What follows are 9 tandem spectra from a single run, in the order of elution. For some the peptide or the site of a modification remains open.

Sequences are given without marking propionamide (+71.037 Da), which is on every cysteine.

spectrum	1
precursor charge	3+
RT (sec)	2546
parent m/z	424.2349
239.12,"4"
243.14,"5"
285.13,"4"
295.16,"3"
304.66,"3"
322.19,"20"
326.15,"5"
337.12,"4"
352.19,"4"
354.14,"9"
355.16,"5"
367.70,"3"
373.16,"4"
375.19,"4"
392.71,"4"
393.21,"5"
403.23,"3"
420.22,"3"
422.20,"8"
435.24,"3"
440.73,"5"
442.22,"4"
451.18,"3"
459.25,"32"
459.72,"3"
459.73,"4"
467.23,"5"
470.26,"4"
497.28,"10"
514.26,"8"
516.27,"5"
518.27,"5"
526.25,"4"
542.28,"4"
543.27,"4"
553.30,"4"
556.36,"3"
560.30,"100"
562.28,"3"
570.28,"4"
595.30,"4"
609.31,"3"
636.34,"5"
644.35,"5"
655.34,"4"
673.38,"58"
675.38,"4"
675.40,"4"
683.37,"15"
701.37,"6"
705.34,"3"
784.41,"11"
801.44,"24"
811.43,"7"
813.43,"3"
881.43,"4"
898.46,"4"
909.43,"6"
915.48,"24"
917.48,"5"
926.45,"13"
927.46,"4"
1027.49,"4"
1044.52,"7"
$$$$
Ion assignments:
  322.19 y2
  459.25 y3
  560.30 y4
  673.38 y5
  801.44 y6
  915.48 y7
  1044.52 y8
  470.26 b4
  442.22 y3-NH3
  542.28 y4-H2O
  543.27 y4-NH3
  784.41 y6-NH3
  392.71 y6-NH3++
  898.46 y7-NH3
  1027.49 y8-NH3
  239.12 TH internal
  243.14 LE internal
Candidate: LLENQITHFR
Certainty: secure, 99%
Competing matches: none found
Cleavages seen: 7 of 9; From protein: Calcium-dependent secretion activator 1 (CADPS, Q9ULU8); Position in protein: 789-798; Measured neutral mass: 1269.683 Da; Residues the ladder does not order: F9-R10

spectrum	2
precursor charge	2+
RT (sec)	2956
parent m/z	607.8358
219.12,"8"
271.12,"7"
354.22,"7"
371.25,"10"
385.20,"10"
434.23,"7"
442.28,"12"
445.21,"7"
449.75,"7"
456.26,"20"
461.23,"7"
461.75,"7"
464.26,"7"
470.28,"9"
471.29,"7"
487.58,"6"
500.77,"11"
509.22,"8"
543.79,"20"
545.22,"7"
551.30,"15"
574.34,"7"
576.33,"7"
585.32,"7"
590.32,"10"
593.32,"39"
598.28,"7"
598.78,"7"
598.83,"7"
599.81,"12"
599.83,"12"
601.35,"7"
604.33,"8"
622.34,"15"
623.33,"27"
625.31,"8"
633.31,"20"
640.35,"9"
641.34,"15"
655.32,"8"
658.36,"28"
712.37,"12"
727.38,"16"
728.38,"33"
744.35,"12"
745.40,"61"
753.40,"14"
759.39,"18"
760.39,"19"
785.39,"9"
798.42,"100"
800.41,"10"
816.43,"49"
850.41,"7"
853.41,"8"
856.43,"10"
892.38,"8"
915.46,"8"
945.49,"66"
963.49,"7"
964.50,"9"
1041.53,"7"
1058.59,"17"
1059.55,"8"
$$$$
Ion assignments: none
Candidate: no peptide assigned
Measured neutral mass: 1213.657 Da

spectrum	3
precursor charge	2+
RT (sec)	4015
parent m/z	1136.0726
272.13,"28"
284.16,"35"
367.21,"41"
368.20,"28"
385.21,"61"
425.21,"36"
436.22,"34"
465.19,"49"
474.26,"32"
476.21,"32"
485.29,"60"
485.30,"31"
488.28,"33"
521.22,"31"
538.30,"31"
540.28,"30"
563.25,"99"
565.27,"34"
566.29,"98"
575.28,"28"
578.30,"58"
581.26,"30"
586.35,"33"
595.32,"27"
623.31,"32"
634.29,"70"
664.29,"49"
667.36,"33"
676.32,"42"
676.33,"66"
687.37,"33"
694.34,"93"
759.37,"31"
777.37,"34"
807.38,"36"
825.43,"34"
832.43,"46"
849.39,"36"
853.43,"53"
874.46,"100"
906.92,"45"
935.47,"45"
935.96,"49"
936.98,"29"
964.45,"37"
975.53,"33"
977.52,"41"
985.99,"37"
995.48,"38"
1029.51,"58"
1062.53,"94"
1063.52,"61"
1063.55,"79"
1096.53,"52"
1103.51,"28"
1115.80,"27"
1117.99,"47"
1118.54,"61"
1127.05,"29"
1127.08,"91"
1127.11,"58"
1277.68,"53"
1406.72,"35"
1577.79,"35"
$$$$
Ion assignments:
  874.46 y8
  975.53 y9
  1062.53 y10
  1577.79 y15
  853.43 y17++
  566.29 b5
  623.31 b6
  694.34 b7
  995.48 b10
  1096.53 b11
  284.16 b3-H2O
  385.21 b4-H2O
  676.33 b7-H2O
  777.37 b8-H2O
  1127.08 prec-H2O++
Candidate: LTSTYGATAETLSTSTTTHVTK
Certainty: favoured, 80%
Competing matches: none found
Measured neutral mass: 2270.131 Da

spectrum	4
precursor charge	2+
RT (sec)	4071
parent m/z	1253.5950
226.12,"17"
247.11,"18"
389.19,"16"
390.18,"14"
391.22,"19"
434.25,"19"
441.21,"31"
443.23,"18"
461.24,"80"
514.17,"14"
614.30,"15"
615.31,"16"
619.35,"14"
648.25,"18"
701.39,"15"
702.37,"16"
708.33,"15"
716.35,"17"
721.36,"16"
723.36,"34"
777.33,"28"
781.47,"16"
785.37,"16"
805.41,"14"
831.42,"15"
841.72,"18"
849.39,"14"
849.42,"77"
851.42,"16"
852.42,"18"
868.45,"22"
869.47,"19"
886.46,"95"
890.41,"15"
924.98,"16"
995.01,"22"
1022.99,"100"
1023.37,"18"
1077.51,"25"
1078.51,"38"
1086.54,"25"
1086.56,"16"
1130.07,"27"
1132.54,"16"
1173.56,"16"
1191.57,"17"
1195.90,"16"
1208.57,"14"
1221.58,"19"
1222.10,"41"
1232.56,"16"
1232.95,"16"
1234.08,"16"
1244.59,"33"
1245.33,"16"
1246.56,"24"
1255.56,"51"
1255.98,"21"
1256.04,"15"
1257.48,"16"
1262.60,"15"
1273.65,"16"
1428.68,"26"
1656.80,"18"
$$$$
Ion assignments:
  777.33 y7
  890.41 y8
  1086.54 y10
  1173.56 y11
  1428.68 y14
  1656.80 y16
  1022.99 y19++
  1130.07 y21++
  247.11 b2
  461.24 b4
  721.36 b6
  849.42 b7
  1077.51 b9
  443.23 b4-H2O
  1244.59 prec-NH3++
  1078.51 b9 isotope
Candidate: VM(+15.99)TIPYQPMPASSPVICAGGQDR selected as M+1
Certainty: probable, 85%
Competing matches: none found
Cleavages seen: 9 of 22; From protein: Poly(rC)-binding protein 1 (PCBP1, Q15365); Position in protein: 178-200; Measured neutral mass: 2505.175 Da (M+1 peak); Residues the ladder does not order: V1-M2, T3-I4, P5-Y6, P8-M9, P10-S12, P14-V15, C17-R23

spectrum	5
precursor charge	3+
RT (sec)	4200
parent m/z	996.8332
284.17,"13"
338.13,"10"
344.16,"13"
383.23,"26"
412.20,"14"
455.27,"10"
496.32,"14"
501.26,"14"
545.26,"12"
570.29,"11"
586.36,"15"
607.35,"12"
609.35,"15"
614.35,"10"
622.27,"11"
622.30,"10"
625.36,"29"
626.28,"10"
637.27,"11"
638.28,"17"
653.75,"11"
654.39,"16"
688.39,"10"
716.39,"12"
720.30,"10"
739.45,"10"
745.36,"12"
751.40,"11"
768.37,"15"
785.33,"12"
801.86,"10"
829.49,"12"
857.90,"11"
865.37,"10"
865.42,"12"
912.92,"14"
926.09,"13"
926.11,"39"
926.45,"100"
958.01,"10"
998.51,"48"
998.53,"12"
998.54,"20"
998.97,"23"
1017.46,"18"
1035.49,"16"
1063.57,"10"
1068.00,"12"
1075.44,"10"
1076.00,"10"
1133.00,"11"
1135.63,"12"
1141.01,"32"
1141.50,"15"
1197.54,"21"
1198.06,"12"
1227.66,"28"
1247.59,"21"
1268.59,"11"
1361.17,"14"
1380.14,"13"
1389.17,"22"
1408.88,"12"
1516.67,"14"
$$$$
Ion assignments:
  501.26 y5
  614.35 y6
  1516.67 y14
  1141.01 y21++
  1197.54 y22++
  926.11 y26+++
  496.32 b5
  1380.14 y26-NH3++
  926.45 y26+++ isotope
Candidate: VIPSVVIEPASNHEEEGEN(+0.98)EITIGAEPK
Certainty: outside chance, 30%
Competing matches: VIPSVVIEPASN(+0.98)HEEEGENEITIGAEPK - outside chance, 10%
These differ only in where the modification sits.
Measured neutral mass: 2987.478 Da

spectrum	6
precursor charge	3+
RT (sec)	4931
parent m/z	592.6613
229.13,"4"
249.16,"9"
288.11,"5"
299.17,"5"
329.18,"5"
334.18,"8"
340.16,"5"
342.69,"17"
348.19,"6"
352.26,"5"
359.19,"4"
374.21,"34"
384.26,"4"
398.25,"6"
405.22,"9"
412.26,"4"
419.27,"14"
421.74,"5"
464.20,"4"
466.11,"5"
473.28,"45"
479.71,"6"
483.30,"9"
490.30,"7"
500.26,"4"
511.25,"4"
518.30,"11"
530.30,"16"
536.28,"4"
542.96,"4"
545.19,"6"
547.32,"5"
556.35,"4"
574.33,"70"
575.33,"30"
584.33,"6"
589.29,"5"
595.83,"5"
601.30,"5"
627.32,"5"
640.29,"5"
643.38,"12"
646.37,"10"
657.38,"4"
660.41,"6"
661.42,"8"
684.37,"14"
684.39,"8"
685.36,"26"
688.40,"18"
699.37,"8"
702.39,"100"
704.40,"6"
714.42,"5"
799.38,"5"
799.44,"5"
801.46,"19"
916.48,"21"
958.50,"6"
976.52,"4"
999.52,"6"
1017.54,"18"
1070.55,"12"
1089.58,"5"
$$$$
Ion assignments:
  374.21 y3
  473.28 y4
  574.33 y5
  702.39 y6
  801.46 y7
  916.48 y8
  1017.54 y9
  334.18 b3
  518.30 b5
  575.33 b6
  688.40 b7
  684.39 y6-H2O
  685.36 y6-NH3
  342.69 y6-H2O++
  999.52 y9-H2O
  500.26 y9-H2O++
  1070.55 y10-H2O
  536.28 y10-NH3++
  249.16 a2
  490.30 a5
  547.32 a6
  660.41 a7
  299.17 VAQ internal
  329.18 VQT internal
Candidate: YIGLAGLATDVQTVAQR
Certainty: secure, 99%
Competing matches: none found
Cleavages seen: 11 of 16; From protein: Proteasome subunit beta type-3 (PSMB3, P49720); Position in protein: 50-66; Measured neutral mass: 1774.962 Da; Residues the ladder does not order: Y1-G3, L4-A5, A15-R17

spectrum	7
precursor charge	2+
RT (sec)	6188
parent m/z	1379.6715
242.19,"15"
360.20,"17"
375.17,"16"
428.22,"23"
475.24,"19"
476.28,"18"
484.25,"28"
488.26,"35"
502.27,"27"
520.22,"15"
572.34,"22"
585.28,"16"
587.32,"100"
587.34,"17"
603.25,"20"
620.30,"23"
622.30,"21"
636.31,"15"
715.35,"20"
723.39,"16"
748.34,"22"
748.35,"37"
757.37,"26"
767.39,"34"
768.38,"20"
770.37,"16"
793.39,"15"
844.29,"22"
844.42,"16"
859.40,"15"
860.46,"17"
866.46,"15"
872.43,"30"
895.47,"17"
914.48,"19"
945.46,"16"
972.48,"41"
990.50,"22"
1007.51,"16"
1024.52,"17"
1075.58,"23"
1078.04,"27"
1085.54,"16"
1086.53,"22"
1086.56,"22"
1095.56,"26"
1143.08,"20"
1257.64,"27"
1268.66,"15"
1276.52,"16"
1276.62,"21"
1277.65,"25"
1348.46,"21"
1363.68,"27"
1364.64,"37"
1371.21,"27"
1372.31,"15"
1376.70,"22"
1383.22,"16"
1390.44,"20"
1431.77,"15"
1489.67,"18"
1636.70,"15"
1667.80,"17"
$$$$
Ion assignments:
  620.30 y4
  748.35 y5
  1376.70 y11
  1667.80 y14
  1078.04 y18++
  484.25 b5-H2O
  585.28 b6-H2O
  872.43 b8-H2O
  1276.62 b12-H2O
  1363.68 b13-H2O
Candidate: ESATITCLVTGFSPADVFVQWMQR selected as M+1
Certainty: uncertain, 60%
Competing matches: none found
Measured neutral mass: 2757.328 Da (M+1 peak)

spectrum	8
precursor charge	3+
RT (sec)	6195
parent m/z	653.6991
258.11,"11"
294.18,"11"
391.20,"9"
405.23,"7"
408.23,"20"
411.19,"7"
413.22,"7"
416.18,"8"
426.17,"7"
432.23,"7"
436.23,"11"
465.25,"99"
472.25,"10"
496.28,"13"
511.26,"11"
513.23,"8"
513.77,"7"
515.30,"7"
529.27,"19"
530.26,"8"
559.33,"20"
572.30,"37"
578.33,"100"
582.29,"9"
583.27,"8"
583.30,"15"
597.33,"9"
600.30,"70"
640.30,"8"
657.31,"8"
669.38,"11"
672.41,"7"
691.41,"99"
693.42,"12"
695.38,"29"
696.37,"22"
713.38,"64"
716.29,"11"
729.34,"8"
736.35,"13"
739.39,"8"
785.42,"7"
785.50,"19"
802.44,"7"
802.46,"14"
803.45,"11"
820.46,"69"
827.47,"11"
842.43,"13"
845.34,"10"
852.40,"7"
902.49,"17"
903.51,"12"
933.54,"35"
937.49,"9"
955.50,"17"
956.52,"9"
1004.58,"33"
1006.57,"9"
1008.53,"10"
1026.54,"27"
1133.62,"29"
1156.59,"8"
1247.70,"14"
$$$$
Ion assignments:
  294.18 y2
  408.23 y3
  465.25 y4
  578.33 y5
  691.41 y6
  820.46 y7
  933.54 y8
  1004.58 y9
  1133.62 y10
  472.25 b5
  600.30 b6
  713.38 b7
  955.50 b9
  1026.54 b10
  391.20 y3-NH3
  802.44 y7-H2O
  582.29 b6-H2O
  583.27 b6-NH3
  695.38 b7-H2O
  696.37 b7-NH3
  937.49 b9-H2O
  1008.53 b10-H2O
  572.30 a6
  258.11 EQ internal
  416.18 TGEQ internal
Candidate: IATGEQLLEALELLGNFK
Certainty: secure, 99%
Competing matches: none found
Cleavages seen: 12 of 17; From protein: Vesicle-fusing ATPase (NSF, P46459); Position in protein: 670-687; Measured neutral mass: 1958.075 Da; Residues the ladder does not order: I1-E5, F17-K18

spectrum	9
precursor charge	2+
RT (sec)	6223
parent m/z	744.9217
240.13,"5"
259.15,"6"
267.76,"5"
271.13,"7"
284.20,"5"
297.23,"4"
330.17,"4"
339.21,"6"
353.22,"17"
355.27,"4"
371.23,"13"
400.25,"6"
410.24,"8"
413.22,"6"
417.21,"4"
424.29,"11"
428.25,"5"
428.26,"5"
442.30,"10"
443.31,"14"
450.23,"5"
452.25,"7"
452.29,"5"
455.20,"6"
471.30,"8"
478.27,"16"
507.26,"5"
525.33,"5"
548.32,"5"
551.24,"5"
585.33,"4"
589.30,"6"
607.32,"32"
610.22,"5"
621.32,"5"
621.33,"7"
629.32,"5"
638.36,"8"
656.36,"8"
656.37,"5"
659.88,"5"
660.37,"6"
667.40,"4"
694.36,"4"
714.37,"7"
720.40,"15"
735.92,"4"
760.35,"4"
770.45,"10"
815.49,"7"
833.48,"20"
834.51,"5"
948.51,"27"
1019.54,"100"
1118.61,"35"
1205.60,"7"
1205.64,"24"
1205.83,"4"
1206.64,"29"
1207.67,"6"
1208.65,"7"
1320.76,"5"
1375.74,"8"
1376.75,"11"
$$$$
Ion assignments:
  478.27 y4
  607.32 y5
  720.40 y6
  833.48 y7
  948.51 y8
  1019.54 y9
  1118.61 y10
  1205.64 y11
  659.88 y12++
  1375.74 y13
  284.20 b3
  371.23 b4
  656.36 b7
  589.30 y5-H2O
  353.22 b4-H2O
  452.29 b5-H2O
  638.36 b7-H2O
  735.92 prec-H2O++
  1206.64 y11 isotope
  1376.75 y13 isotope
Candidate: IGLSVADLIESMLK
Certainty: secure, 99%
Competing matches: none found
Cleavages seen: 10 of 13; From protein: L-lactate dehydrogenase B chain (LDHB, P07195); Position in protein: 253-266; Measured neutral mass: 1487.829 Da; Residues the ladder does not order: S11-K14

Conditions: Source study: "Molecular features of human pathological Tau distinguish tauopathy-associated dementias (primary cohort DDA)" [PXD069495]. Sample species: Homo sapiens. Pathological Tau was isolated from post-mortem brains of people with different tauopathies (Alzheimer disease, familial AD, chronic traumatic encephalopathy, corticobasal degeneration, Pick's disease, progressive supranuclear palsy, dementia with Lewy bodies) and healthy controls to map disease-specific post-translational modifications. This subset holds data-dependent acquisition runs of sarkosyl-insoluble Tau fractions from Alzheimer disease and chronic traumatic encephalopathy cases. Conditions of this sample: material: cerebral cortex; clinical group: Alzheimer disease; extract: sarkosyl-insoluble fraction. enzyme=trypsin. The peptides were measured on timsTOF Pro.